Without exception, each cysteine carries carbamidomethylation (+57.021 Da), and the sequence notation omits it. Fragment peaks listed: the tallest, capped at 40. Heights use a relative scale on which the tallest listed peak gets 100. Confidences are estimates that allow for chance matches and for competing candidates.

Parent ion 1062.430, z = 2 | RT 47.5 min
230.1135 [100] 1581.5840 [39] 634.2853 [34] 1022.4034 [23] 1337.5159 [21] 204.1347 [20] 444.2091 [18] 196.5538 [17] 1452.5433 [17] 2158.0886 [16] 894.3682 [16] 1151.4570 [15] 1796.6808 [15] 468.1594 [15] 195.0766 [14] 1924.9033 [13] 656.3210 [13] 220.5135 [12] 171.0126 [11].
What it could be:
#1 TQVDVENGEEEEDDAQMVS (fairly high, 90%)
Mods: none; Calculated monoisotopic mass: 2122.8485 Da; Source protein: Lamin B2 (LMNB2, A0A671Y1Y3); Measured neutral mass: 2122.845 Da; Specificity: one end was not made by the enzyme; Residues the ladder does not order: T1-Q2, V3-D4, N7-S19
Peak identities: 1452.5433 y13 | 1581.5840 y14 | 230.1135 b2 | 444.2091 b4

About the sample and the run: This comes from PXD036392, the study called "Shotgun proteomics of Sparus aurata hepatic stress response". Biological source: Sparus aurata. Sample conditions: material: liver; trial: overcrowding; time: 54 days. Digestion of the proteins employed trypsin. Source instrument: Q Exactive.